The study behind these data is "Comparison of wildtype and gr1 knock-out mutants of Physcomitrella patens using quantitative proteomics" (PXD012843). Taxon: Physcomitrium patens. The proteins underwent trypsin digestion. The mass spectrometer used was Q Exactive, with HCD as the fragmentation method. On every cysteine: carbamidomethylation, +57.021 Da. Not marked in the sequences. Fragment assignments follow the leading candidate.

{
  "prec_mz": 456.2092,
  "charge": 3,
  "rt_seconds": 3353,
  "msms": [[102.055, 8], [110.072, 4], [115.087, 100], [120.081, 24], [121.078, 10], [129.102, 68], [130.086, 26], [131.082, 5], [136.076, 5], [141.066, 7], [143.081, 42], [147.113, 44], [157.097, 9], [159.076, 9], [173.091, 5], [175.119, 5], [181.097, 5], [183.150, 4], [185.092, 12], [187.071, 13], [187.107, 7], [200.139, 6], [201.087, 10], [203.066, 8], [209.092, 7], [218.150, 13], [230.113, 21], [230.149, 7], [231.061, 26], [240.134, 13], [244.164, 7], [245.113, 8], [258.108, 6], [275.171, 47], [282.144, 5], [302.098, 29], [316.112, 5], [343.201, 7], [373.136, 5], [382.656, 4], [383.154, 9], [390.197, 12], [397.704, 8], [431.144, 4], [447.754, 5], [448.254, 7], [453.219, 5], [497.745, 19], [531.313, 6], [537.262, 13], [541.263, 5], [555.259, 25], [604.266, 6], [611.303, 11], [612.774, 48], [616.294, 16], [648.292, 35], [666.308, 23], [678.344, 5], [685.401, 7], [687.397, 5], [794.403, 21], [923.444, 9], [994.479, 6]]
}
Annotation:
147.113,y1 +K
218.150,y2 +A
275.171,y3 +G
390.197,y4 +D
537.262,y5 +F
666.308,y6 +E
794.403,y7 +K
397.704,y7(2+)
923.444,y8 +E
994.479,y9 +A
497.745,y9(2+)
555.259,y10(2+) +D
612.774,y11(2+) +D
648.292,y12(2+) +A
143.081,b2 +AA
258.108,b3 +D
373.136,b4 +D
129.102,y1-18
130.086,y1-17
200.139,y2-18
453.219,y8-18(2+)
604.266,y11-17(2+)
115.087,a2
230.113,a3
159.076,AD-28 internal
173.091,AE-28 internal
187.071,AD internal
201.087,AE internal
203.066,DD-28 internal
231.061,DD internal
302.098,ADD internal
316.112,DAE internal
431.144,DDAE internal
102.055,immonium E
120.081,immonium F
Match: AADDAEKEFDGAK
Certainty: 99%
Modifications: none | Molecular formula: C57H87N15O24 | Bonds covered: 12 of 12 | From protein: Uncharacterized protein (LOC112295030, A0A2K1J055) | Position in protein: 94-106 | Organism: Physcomitrium patens | Residues whose order the peaks leave open: none